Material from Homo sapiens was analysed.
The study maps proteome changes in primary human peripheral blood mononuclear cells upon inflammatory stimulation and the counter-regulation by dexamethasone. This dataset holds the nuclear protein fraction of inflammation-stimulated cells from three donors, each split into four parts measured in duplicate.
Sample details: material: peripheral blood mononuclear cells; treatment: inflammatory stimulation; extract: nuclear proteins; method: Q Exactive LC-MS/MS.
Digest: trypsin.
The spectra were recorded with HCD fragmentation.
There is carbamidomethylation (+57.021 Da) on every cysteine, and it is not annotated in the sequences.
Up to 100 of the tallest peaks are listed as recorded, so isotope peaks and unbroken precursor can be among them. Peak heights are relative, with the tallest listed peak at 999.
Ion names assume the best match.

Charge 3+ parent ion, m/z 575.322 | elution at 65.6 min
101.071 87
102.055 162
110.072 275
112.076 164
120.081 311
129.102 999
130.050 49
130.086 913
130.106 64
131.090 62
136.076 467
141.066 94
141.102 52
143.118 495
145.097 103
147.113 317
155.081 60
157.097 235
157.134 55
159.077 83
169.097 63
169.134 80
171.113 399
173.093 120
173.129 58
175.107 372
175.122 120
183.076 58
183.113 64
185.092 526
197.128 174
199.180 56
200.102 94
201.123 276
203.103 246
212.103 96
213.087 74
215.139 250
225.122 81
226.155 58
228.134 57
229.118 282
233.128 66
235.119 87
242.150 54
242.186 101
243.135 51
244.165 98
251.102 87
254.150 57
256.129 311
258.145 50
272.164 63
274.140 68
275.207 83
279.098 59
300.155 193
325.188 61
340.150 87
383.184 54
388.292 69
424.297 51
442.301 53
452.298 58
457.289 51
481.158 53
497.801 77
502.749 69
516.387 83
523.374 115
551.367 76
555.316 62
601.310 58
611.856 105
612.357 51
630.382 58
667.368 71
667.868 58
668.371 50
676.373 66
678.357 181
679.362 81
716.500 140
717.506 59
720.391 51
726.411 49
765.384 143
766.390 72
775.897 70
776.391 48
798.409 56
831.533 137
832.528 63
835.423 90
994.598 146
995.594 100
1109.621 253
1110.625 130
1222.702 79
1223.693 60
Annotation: 129.102 -> y1-H2O, 130.086 -> y1-NH3, 185.092 -> b2-H2O, 136.076 -> imm(Y), 175.107 -> a2, 147.113 -> y1, 256.129 -> b3-H2O, 1109.621 -> y9, 203.103 -> b2, 300.155 -> AVE internal, 102.055 -> imm(E), 994.598 -> y8, 716.500 -> y6, 831.533 -> y7, 1110.625 -> y9 isotope, 611.856 -> y10^2, 995.594 -> y8 isotope, 275.207 -> y2, 516.387 -> y4, 1222.702 -> y10, 497.801 -> y8^2, 667.368 -> y11-H2O^2, 388.292 -> y3, 274.140 -> b3, 676.373 -> y11^2, 130.106 -> y1-H2O isotope, 555.316 -> y9^2, 131.090 -> y1-NH3 isotope, 717.506 -> y6 isotope, 667.868 -> y11-H2O^2 isotope, 442.301 -> SLKL internal, 481.158 -> DYDS internal, 612.357 -> y10^2 isotope, 668.371 -> y11-H2O^2 2nd isotope
Candidates:
1) TTAVEIDYDSLKLKK: 0.99
Formula: C77H130N18O26
Explained intensity: 49%
From protein: FYN-binding protein 1 (FYB1, O15117)
Position in protein: 564-578
Stretches of unproven order: S10-L11